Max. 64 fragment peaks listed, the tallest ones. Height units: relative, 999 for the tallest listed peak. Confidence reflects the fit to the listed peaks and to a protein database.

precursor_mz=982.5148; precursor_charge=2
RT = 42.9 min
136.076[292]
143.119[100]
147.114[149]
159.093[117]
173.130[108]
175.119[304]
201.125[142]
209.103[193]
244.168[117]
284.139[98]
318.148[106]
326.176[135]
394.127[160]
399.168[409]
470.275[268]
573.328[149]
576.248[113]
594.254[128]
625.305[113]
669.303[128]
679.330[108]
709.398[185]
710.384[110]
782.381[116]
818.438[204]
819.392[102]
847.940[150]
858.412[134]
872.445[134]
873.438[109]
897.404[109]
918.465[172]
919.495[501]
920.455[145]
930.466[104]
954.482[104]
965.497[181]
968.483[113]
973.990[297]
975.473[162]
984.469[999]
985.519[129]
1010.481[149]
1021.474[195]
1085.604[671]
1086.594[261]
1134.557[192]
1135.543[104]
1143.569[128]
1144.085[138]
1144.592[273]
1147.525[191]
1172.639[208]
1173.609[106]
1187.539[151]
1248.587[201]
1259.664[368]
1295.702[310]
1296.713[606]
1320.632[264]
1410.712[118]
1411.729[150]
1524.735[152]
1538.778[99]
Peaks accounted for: y1 at 147.114 | y6 at 709.398 | y7 at 872.445 | y11 at 1295.702 | y12 at 1410.712 | b6 at 669.303 | parent-NH3++ at 973.990 | imm(Y) at 136.076 | imm(W) at 159.093
Putative peptide: VGNPWDPNVLYGPLH[+57.0215]TK
Estimated confidence: unlikely
Precursor neutral mass: 1963.015 Da

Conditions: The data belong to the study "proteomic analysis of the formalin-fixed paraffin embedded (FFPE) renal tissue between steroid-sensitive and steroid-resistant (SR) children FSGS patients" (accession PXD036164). Sample organism: Homo sapiens. Conditions of this sample: material: kidney biopsy, formalin-fixed paraffin-embedded; clinical group: focal segmental glomerulosclerosis (children). The digesting enzyme was trypsin. The spectra come from Q Exactive HF, and fragmentation was by HCD.